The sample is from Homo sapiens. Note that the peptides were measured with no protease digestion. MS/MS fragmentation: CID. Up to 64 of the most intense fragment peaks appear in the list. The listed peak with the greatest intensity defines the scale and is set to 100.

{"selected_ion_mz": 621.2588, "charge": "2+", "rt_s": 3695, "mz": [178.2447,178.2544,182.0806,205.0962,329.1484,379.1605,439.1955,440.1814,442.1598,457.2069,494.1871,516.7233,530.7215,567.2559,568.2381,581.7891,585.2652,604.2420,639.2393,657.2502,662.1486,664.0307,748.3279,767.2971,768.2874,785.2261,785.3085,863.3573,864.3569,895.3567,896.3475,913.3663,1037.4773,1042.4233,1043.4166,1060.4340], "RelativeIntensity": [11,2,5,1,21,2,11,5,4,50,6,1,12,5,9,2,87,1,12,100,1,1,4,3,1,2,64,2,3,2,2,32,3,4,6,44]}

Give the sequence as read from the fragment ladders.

The precursor has m/z 621.2588 and charge 2+, which gives a neutral mass of 1240.503 Da.

With water plus a proton (19.018) as the starting point, the y ladder from the C-terminus reads:
y1 182.0806: +163.0628 = Y
y2 329.1484: +147.0678 = F
y3 457.2069: +128.0585 = Q
y4 585.2652: +128.0583 = Q
y5 748.3279: +163.0627 = Y
y6 863.3573: +115.0294 = D
Subtract the last y ion from the whole peptide (MH+): 378.15 = a stretch that the mass alone does not identify

The b ions, taken from the N-terminus, build up from a proton (1.007):
b? 379.1605: +378.1532 = a stretch that the mass alone does not identify
b? 494.1871: +115.0266 = D
b? 657.2502: +163.0631 = Y
b? 785.3085: +128.0583 = Q
b? 913.3663: +128.0578 = Q
b? 1060.4340: +147.0677 = F
Difference between MH+ less water and the last b ion: 163.07 = Y

Together the steps give <378.1532>DYQQFY, with each open stretch written as its mass.

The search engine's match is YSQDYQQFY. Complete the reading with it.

378.1532 = YSQ (calculated 378.154)
Total: 1240.504 Da calculated, 1240.503 Da from the precursor.

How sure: 0.99
Assigned peaks: 182.0806 y1; 329.1484 y2; 379.1605 b3; 439.1955 y3-H2O; 440.1814 y3-NH3; 457.2069 y3; 494.1871 b4; 567.2559 y4-H2O; 568.2381 y4-NH3; 585.2652 y4; 639.2393 b5-H2O; 657.2502 b5; 748.3279 y5; 767.2971 b6-H2O; 768.2874 b6-NH3; 785.3085 b6; 863.3573 y6; 895.3567 b7-H2O; 896.3475 b7-NH3; 913.3663 b7; 1042.4233 b8-H2O; 1043.4166 b8-NH3; 1060.4340 b8